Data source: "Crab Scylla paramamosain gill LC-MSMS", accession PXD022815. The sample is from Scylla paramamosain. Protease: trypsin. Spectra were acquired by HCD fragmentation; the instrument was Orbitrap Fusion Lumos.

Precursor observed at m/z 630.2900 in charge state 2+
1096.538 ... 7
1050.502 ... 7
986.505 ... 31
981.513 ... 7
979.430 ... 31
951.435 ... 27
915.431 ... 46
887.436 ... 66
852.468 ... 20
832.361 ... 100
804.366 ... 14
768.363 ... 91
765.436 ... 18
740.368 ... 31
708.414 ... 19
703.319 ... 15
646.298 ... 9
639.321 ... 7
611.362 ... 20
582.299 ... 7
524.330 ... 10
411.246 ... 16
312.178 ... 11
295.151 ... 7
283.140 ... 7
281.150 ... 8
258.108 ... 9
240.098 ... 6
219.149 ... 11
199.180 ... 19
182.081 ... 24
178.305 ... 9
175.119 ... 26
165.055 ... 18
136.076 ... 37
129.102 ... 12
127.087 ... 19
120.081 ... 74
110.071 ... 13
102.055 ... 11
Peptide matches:
1. VRM[Oxidation]NEGEFVY (0.99)
Calculated monoisotopic mass: 1258.5652 Da
Mass error: +0.2 ppm
Intensity explained: 54%
Bonds covered: 5 of 9
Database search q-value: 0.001
Precursor neutral mass: 1258.565 Da
Peptide ends: one end was not made by the enzyme
Interpreted peaks: imm. E at 102.06; imm. F at 120.08; imm. Y at 136.08; y1 at 182.08; y2 at 281.15; b5-CH4SO at 582.30; b6-CH4SO at 639.32; b5 at 646.30; b6 at 703.32; b7-CH4SO at 768.36; a7 at 804.37; b7 at 832.36; b8-CH4SO at 915.43; a8 at 951.44; b8 at 979.43